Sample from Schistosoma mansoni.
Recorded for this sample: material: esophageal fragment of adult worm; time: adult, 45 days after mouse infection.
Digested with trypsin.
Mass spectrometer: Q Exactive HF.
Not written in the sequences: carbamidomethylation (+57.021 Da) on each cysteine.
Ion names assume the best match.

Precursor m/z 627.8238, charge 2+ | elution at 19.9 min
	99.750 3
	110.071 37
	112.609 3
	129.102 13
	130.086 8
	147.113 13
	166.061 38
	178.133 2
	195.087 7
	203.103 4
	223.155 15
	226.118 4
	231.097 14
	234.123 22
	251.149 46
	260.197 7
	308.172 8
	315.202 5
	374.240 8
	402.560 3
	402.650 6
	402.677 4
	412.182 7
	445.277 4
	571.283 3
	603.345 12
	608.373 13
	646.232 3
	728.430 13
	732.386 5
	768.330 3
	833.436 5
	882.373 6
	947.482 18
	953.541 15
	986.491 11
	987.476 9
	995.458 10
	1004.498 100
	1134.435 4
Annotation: y1 +K = 147.113, y2 +L = 260.197, y3 +N = 374.240, y4 +A = 445.277, y6 +GT = 603.345, y7 +E = 732.386, y8 +T = 833.436, y9 +N = 947.482, y10 +G = 1004.498, y11++ +H = 571.283, b2 +IH = 251.149, b3 +G = 308.172, b10 = 995.458, y1-H2O = 129.102, y1-NH3 = 130.086, y10-H2O = 986.491, y10-NH3 = 987.476, a2 = 223.155, internal HG = 195.087, internal TE-CO = 203.103, internal TE = 231.097, imm H = 110.071
Peptide matches:
- IHGNTEGTANLK (secure, 99%)
Modifications: none; Chemical formula: C52H87N17O19; Mass error: -2.7 ppm; Share of listed intensity explained: 69%; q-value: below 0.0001; From protein: Putative rab (A0A3Q0KN12); Position in protein: 205-216; Protein's organism: Schistosoma mansoni; Precursor neutral mass: 1253.633 Da